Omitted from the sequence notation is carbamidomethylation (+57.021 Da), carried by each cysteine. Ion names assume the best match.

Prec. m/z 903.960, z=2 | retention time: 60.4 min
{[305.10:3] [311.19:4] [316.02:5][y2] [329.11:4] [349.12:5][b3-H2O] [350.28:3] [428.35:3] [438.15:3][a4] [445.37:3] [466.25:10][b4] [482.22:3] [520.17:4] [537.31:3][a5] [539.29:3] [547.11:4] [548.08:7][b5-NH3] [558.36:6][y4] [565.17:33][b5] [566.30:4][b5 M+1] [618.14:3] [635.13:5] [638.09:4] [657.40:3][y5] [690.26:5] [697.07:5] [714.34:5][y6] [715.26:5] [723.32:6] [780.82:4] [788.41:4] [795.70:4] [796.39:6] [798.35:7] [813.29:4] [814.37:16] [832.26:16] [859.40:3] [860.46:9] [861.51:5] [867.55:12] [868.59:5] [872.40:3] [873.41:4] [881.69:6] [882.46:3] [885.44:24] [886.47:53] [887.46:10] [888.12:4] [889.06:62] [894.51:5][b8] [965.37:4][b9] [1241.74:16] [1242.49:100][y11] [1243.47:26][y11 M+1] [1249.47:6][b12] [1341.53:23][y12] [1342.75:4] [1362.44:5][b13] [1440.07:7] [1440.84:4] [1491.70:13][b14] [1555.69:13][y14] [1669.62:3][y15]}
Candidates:
1. HNDVVPTMAQGVIEYK(+6.02) (90%)
2. HNDVVPTMAQGVLEYK(+6.02) (5%)
Molecular formula: C73[13C]6H125N21O25S | Measured neutral mass: 1805.905 Da | Stretches of unproven order: D3-V4, P6-M8, Y15-K16

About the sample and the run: Sample source (organism): Mus musculus. Peptides were produced with trypsin as the protease. Instrument of acquisition: LTQ Orbitrap. The fragment scans are low resolution (about ±0.5 m/z).